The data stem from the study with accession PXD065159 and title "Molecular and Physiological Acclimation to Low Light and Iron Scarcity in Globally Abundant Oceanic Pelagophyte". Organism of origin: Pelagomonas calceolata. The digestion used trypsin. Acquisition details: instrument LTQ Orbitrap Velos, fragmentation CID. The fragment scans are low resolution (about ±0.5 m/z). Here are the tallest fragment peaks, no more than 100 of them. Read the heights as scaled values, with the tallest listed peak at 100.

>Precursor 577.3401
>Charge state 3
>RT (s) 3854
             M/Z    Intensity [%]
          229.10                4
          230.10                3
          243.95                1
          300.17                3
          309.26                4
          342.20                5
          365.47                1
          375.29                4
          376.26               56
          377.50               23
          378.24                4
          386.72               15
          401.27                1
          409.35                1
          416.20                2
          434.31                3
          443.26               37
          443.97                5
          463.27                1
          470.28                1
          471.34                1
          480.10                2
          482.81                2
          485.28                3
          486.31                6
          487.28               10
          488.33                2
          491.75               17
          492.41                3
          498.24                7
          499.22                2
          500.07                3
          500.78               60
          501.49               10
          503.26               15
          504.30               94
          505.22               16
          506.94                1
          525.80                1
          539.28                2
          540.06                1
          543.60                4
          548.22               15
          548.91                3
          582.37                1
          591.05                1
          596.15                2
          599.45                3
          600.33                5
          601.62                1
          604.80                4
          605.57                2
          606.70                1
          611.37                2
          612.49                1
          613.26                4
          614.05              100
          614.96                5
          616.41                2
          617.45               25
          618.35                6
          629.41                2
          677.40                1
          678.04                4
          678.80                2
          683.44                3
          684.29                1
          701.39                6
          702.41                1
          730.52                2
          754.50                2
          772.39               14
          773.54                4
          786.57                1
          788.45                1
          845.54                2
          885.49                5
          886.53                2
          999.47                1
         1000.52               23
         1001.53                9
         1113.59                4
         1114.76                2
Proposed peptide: (tmt)-DASPTALDLLQK(tmt)
Posterior probability: 99%
Alternatives: none close
Formula: C71[13C]8H134N16[15N]2O24
Share of listed intensity explained: 81%
Bond coverage: 9 of 11
Source protein: Mitogen-activated protein kinase (PECAL_3P25400, A0A8J2WYE0)
Species: Pelagomonas calceolata
Residues the ladder does not order: D1-S3
Fragment ions:
614.05 b10^2+
504.30 y2
500.78 b8^2+
376.26 y1
443.26 b7^2+
617.45 y3
1000.52 b8
491.75 b8-H2O^2+
505.22 y2 M+1
503.26 b3
386.72 b6^2+
548.22 b9-H2O^2+
772.39 b6
487.28 y2-NH3
1001.53 b8 M+1
486.31 y2-H2O
618.35 y3 M+1
701.39 b5
600.33 b4
885.49 b7
1113.59 b9
604.80 b10-H2O^2+
678.04 b11^2+
309.26 y3^2+
773.54 b6 M+1
683.44 b5-H2O
485.28 b3-H2O
434.31 b7-H2O^2+
599.45 y3-H2O
730.52 y4
1114.76 b9 M+1
886.53 b7 M+1
488.33 y2-NH3 M+1
702.41 b5 M+1
684.29 b5-H2O M+1